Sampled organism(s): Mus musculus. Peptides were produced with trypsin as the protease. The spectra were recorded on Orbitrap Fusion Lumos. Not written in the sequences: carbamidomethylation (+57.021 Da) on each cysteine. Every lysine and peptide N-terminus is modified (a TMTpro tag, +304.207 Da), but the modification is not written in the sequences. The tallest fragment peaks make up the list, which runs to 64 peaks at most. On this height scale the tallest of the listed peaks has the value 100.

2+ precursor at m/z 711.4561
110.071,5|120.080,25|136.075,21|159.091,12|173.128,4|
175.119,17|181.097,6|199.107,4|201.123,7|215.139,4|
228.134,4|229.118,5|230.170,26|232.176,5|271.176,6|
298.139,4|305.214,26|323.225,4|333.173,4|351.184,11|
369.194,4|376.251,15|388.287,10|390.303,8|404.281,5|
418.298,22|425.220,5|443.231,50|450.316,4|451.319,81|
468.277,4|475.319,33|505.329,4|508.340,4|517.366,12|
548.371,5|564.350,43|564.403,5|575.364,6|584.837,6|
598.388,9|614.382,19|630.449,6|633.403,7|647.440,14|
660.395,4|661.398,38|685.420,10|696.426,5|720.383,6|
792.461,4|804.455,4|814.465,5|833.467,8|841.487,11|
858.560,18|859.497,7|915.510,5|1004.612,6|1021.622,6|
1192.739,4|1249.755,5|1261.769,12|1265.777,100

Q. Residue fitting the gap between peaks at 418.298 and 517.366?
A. The difference is 99.068, which corresponds to valine (V), residue mass 99.068.

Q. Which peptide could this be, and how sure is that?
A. LVILDYIIR
ID confidence: 99%

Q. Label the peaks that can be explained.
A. 136.075 imm Y, 175.119 y1, 271.176 y2-NH3, 305.214 tag ion, 390.303 a1, 418.298 b1, 517.366 b2, 564.350 y4, 630.449 b3, 792.461 y6, 858.560 b5, 1004.612 y8, 1021.622 b6

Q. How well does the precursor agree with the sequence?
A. The calculated m/z is 711.4562, so the error is -0.1 ppm.

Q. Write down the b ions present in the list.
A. b1, b2, b3, b5 and b6.

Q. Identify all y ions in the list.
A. y1, y4, y6 and y8.